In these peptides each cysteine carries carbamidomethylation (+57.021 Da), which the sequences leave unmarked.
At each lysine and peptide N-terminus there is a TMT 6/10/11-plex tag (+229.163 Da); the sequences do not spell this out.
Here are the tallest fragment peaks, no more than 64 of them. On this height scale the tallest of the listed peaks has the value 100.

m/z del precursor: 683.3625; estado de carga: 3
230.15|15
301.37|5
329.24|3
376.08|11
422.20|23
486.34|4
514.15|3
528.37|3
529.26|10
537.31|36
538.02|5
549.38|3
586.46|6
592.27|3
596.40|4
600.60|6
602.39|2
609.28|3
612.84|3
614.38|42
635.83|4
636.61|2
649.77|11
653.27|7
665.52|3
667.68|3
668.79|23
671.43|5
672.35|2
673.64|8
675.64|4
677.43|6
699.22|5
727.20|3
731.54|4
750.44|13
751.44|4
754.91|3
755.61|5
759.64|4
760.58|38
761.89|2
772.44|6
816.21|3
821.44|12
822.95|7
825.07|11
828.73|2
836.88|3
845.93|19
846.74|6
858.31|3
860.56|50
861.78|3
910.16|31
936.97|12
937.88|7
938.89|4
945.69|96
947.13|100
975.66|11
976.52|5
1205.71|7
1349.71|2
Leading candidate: VAEGIFETEAPGGYK + a sodium ion in place of a proton (+21.982 Da) (site open)
Chance of being right: 0.90
Organism: Mus musculus
Assignments: 596.40 y3, 653.27 y4, 750.44 y5, 821.44 y6, 537.31 y8^2, 1349.71 y10, 760.58 y12^2, 825.07 y13^2, 860.56 y14^2, 329.24 b1, 529.26 b3, 586.46 b4, 975.66 b7, 614.38 b9^2, 649.77 b10^2, 836.88 b14^2, 376.08 y1 or y5^2, 751.44 y5 13C, 976.52 b7 13C

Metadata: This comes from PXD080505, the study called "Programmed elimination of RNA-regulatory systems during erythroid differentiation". Species listed for the study: Homo sapiens and Mus musculus. Sorted reticulocytes lysed in urea, reduced/alkylated, chloroform-methanol precipitated, Trypsin/LysC digested, TMT labeled, pooled, basic pH reversed-phase fractionated (12 fractions), nanoLC on Accucore C18, Orbitrap Lumos/Ascend with FAIMS in SPS-MS3 mode. Recorded for this sample: material: sorted blood reticulocytes; method: TMT multiplexed, SPS-MS3 with FAIMS; fraction: BPRP fraction 03. Enzymatic digestion was performed using trypsin. Fragmentation method: CID. Expect fragment mass errors of up to 0.5 m/z.